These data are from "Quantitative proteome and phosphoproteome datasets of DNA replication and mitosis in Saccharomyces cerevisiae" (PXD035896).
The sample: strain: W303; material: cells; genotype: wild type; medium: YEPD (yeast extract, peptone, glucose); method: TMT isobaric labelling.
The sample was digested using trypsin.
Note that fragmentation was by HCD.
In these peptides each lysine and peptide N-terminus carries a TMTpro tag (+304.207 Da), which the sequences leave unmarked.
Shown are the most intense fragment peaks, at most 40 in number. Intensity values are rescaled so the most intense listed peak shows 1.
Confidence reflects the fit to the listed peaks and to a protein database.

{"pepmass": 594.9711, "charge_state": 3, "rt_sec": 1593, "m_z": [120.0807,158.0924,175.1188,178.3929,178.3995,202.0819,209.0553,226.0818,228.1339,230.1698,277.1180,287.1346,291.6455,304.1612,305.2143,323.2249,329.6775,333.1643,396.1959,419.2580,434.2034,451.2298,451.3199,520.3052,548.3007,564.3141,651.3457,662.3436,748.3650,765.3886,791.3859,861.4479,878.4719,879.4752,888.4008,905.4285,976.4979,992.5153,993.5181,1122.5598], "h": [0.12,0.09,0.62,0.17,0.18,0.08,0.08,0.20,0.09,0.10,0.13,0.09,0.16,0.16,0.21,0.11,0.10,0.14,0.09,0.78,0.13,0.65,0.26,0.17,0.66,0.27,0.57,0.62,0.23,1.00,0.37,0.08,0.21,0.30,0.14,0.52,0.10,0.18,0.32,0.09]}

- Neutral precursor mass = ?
  The neutral mass is 1781.891 Da, from (m/z − 1.00728) × 3.

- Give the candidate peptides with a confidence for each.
  NENENLNSIFER [99%]

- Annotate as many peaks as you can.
  175.1188 y1 | 304.1612 y2 | 451.2298 y3 | 564.3141 y4 | 651.3457 y5 | 765.3886 y6 | 878.4719 y7 | 992.5153 y8 | 419.2580 b1 | 548.3007 b2 | 662.3436 b3 | 791.3859 b4 | 905.4285 b5 | 158.0924 y1-NH3 | 287.1346 y2-NH3 | 434.2034 y3-NH3 | 748.3650 y6-NH3 | 861.4479 y7-NH3 | 888.4008 b5-NH3 | 520.3052 a2 | 202.0819 int. NS | 228.1339 int. NL | 277.1180 int. FE | 120.0807 immonium F | 305.2143 tag ion

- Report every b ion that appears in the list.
  b1, b2, b3, b4 and b5.

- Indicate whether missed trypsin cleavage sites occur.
  Count: 0.

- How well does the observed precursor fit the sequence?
  A theoretical m/z of 594.9696 puts the error at +2.6 ppm.

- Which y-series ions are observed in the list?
  y1, y2, y3, y4, y5, y6, y7 and y8.